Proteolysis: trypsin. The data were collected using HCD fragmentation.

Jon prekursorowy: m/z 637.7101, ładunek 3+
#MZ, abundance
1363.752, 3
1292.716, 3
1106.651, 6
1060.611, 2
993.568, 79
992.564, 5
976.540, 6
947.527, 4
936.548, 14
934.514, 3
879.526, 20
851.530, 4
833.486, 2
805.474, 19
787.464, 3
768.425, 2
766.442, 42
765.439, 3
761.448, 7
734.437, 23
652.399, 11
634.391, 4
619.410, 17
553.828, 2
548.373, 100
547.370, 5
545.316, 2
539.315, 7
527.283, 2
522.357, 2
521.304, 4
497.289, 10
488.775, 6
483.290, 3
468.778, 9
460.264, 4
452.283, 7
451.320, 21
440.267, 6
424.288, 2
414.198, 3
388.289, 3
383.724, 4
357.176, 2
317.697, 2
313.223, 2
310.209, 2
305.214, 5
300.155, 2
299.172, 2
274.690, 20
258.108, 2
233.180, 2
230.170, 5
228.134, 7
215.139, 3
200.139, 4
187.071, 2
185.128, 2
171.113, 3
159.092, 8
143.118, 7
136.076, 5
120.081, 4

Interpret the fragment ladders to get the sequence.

Precursor at m/z 637.7101 and 3+, hence neutral mass 1910.108 Da.

In the y series, reading runs from the C-terminus and begins at water plus a proton (19.018):
y1 451.320: +432.302 = K(+304.21)
y2 548.373: +97.053 = P
y3 619.410: +71.037 = A
y4 734.437: +115.027 = D
y5 805.474: +71.037 = A
Step from the final y ion to the whole peptide (MH+): 1105.64 = a gap that this step does not resolve

b series from the N-terminal end, starting value H+ (1.007):
b1 452.283: +451.276 = F with the terminal +304.21
b2 539.315: +87.032 = S
b3 652.399: +113.084 = L/I
b4 766.442: +114.043 = N
b5 879.526: +113.084 = L/I
b6 936.548: +57.022 = G
b7 993.568: +57.020 = G
b8 1106.651: +113.083 = L/I
b 1292.716: +186.065 = maybe W, or A + D, or E + G; order not shown
b 1363.752: +71.036 = A
Mass difference, last b ion to MH+ minus H2O: 529.35 = maybe K(+304.21) + P; order not shown

The peptide that matches is [TMTpro]-FSLNLGGIADAPK[TMTpro], with a calculated mass of 1910.112 Da. Note that the steps do not separate L from I.

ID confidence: 99%
Fragment ions:
m/z 451.32: y1 +K[TMTpro]
m/z 548.37: y2 +P
m/z 274.69: y2++
m/z 619.41: y3 +A
m/z 310.21: y3++
m/z 734.44: y4 +D
m/z 805.47: y5 +A
m/z 452.28: b1 +[TMTpro]-F
m/z 539.32: b2 +S
m/z 652.40: b3 +L
m/z 766.44: b4 +N
m/z 879.53: b5 +L
m/z 936.55: b6 +G
m/z 993.57: b7 +G
m/z 1106.65: b8 +I
m/z 1292.72: b10 +AD
m/z 1363.75: b11 +A
m/z 787.46: y5-H2O
m/z 521.30: b2-H2O
m/z 634.39: b3-H2O
m/z 976.54: b7-NH3
m/z 424.29: a1
m/z 851.53: a5
m/z 143.12: internal LG-CO
m/z 171.11: internal LG
m/z 185.13: internal IA
m/z 187.07: internal AD
m/z 200.14: internal LN-CO
m/z 228.13: internal LN
m/z 258.11: internal ADA
m/z 299.17: internal GGIA
m/z 300.16: internal IAD
m/z 357.18: internal GIAD
m/z 120.08: immonium F
m/z 305.21: intact tag